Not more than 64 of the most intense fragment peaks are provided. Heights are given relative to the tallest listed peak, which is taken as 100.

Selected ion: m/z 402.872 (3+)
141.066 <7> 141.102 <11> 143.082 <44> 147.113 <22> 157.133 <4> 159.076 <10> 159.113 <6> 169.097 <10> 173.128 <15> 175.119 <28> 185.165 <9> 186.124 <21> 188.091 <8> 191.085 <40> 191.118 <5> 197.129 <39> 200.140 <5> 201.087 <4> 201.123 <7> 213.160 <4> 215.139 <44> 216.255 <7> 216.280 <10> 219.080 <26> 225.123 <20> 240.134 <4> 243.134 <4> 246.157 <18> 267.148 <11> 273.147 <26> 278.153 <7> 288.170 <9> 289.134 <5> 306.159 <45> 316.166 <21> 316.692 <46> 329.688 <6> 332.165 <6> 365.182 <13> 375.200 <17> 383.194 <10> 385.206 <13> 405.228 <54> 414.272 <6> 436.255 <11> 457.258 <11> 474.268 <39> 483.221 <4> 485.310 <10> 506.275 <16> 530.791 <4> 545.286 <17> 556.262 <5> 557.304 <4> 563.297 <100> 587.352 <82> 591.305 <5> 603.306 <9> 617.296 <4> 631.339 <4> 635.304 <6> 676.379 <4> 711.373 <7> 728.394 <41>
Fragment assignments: y1 +K 147.11, y2 +M 278.15, y5 +EEV 635.30, b2 +KG 186.12, y5-H2O 617.30, b2-NH3 169.10
Best match: KGDLSAEEVMK
Certainty: 0.90
Modified residues: none
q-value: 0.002
Taxon: Bos taurus
Residues whose order the peaks leave open: K1-G2, D3-A6, E7-V9

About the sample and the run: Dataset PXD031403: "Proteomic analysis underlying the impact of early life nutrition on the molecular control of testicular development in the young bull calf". Sample origin: Bos taurus. The sample: material: testes parenchyma. Digestion was done with trypsin. Spectra were acquired by HCD fragmentation; the instrument was Q Exactive.